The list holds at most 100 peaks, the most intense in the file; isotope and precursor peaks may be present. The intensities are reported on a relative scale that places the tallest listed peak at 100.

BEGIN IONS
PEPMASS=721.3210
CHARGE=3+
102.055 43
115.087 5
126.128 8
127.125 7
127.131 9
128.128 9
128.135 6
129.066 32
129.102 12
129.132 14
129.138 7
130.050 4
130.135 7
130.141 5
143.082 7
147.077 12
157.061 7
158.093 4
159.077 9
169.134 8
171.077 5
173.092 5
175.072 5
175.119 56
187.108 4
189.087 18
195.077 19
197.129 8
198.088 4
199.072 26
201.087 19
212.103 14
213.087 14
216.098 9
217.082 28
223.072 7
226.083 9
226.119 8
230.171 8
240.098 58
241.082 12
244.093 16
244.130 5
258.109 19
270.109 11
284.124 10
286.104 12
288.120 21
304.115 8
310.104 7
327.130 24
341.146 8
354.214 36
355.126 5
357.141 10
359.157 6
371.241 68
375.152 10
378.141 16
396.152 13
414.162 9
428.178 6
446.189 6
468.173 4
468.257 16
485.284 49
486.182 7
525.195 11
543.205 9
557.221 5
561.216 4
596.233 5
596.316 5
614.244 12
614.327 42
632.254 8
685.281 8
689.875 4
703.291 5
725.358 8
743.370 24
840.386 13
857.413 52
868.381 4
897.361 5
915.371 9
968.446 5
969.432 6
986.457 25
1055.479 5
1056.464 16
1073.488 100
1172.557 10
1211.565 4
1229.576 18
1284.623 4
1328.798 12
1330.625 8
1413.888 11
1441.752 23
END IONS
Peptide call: EQSSEAAETGVSENEENPVR
Certainty: 0.99
Could also be: n/a
Modifications: none
Calculated monoisotopic mass: 2160.9407 Da
Precursor error: +0.2 ppm
Bond coverage: 15 of 19
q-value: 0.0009
From protein: Sister chromatid cohesion protein PDS5 homolog A (PDS5A, Q29RF7)
Taxon: Homo sapiens
Neutral mass: 2160.941 Da
Order not fixed by the main ion series: E1-Q2, S3-E5, P18-V19
What each peak is:
| m/z | ion |
|---|---|
| 175.119 | y1+ |
| 371.241 | y3+ |
| 485.284 | y4+ |
| 614.327 | y5+ |
| 743.370 | y6+ |
| 857.413 | y7+ |
| 986.457 | y8+ |
| 1073.488 | y9+ |
| 1172.557 | y10+ |
| 1229.576 | y11+ |
| 1330.625 | y12+ |
| 258.109 | b2+ |
| 561.216 | b5+ |
| 632.254 | b6+ |
| 703.291 | b7+ |
| 158.093 | y1-NH3+ |
| 354.214 | y3-NH3+ |
| 468.257 | y4-NH3+ |
| 596.316 | y5-H2O+ |
| 725.358 | y6-H2O+ |
| 840.386 | y7-NH3+ |
| 968.446 | y8-H2O+ |
| 969.432 | y8-NH3+ |
| 1055.479 | y9-H2O+ |
| 1056.464 | y9-NH3+ |
| 1211.565 | y11-H2O+ |
| 240.098 | b2-H2O+ |
| 241.082 | b2-NH3+ |
| 327.130 | b3-H2O+ |
| 414.162 | b4-H2O+ |
| 543.205 | b5-H2O+ |
| 614.244 | b6-H2O+ |
| 685.281 | b7-H2O+ |
| 915.371 | b9-H2O+ |
| 102.055 | a1+ |
| 115.087 | AA-CO internal |
| 143.082 | AA internal |
| 147.077 | SS-CO internal |
| 157.061 | SS-H2O internal |
| 159.077 | TG internal |
| 169.134 | PV-CO internal |
| 173.092 | EA-CO internal |
| 175.072 | SS internal |
| 187.108 | VS internal |
| 189.087 | SE-CO internal |
| 197.129 | PV internal |
| 198.088 | QS-H2O internal |
| 199.072 | SE-H2O internal |
| 201.087 | EA internal |
| 212.103 | NP internal |
| 216.098 | QS internal |
| 217.082 | SE internal |
| 226.083 | EN-H2O internal |
| 226.119 | GVS-H2O internal |
| 244.093 | EN internal |
| 244.130 | GVS internal |
| 270.109 | SEA-H2O internal |
| 286.104 | SSE-H2O internal |
| 288.120 | SEA internal |
| 304.115 | SSE internal |
| 341.146 | ENP internal |
| 359.157 | SEAA internal |
| 375.152 | SSEA internal |
| 126.128 | tag reporter |
| 127.125 | tag reporter |
| 127.131 | tag reporter |
| 128.128 | tag reporter |
| 128.135 | tag reporter |
| 129.132 | tag reporter |
| 129.138 | tag reporter |
| 130.135 | tag reporter |
| 130.141 | tag reporter |

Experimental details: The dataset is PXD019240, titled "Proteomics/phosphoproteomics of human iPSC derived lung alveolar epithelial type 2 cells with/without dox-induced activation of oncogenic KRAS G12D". The sample is from Homo sapiens. Conditions of this sample: strain: iPSC line with NKX2-1 GFP and SFTPC tdTomato reporters; material: iPSC-derived alveolar epithelial type 2 cells; genotype: doxycycline-inducible KRAS G12D in AAVS1; extract: whole proteome; tmt mix: doxycycline vs vehicle. Digestion was done with trypsin. Instrument: Q Exactive HF-X. Where isotope peaks gave a fragment's charge, it was converted to its singly charged m/z.